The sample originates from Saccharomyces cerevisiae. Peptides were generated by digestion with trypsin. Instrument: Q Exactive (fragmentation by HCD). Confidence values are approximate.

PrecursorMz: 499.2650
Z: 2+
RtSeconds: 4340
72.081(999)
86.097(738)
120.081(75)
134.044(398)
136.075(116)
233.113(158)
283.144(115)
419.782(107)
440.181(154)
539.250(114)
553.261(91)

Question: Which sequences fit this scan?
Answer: YFEVILVD
Probability correct: 0.99

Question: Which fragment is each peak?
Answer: V immonium at 72.081 | L/I immonium at 86.097 | F immonium at 120.081 | y1 at 134.044 | Y immonium at 136.075 | y2 at 233.113 | a2 at 283.144 | b3 at 440.181 | b4 at 539.250

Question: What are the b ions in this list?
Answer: b3 and b4.

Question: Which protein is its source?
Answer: Large ribosomal subunit protein eL15A (RPL15A, P05748), residues 129 to 136 (other genes whose proteins hold it: 1).